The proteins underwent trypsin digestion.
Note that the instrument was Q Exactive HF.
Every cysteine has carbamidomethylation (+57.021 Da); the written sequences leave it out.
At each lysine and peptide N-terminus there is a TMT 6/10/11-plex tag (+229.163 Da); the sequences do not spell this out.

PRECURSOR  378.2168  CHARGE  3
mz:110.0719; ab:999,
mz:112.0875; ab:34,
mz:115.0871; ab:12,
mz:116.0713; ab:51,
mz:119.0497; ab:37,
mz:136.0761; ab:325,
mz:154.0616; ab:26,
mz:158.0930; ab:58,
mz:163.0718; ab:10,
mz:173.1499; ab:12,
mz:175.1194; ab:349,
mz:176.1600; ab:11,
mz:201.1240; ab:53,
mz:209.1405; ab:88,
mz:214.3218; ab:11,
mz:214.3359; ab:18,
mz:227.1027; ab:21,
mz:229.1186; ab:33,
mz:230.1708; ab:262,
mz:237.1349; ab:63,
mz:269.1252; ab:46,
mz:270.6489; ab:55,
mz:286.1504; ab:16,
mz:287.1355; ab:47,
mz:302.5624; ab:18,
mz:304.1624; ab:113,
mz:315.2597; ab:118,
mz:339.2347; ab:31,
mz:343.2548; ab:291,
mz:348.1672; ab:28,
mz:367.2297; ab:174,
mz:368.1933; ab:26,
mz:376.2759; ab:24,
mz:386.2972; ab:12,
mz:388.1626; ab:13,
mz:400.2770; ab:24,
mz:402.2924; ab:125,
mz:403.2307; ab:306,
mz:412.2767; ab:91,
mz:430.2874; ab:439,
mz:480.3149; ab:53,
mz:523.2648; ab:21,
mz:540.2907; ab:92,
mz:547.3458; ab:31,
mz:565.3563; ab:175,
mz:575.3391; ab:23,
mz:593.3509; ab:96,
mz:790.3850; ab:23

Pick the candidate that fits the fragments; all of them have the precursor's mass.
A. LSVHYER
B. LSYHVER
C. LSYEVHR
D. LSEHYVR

B, that is, LSYHVER. The number of matched b and y ions is 5 for A, 9 for B, 7 for C and 4 for D.

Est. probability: 99%
Labelled peaks: Imm-H at 110.0719, Imm-R-NH3 at 112.0875, Imm-Y at 136.0761, y1-NH3 at 158.0930, y1 at 175.1194, VE-CO internal at 201.1240, HV-CO internal at 209.1405, VE internal at 229.1186, tag ion at 230.1708, HV internal at 237.1349, y4++ at 270.6489, y2-H2O at 286.1504, y2-NH3 at 287.1355, y2 at 304.1624, a1 at 315.2597, b1 at 343.2548, SYH internal at 388.1626, a2 at 402.2924, y3 at 403.2307, b2-H2O at 412.2767, b2 at 430.2874, y4-NH3 at 523.2648, y4 at 540.2907, a3 at 565.3563, b3-H2O at 575.3391, b3 at 593.3509, y6 at 790.3850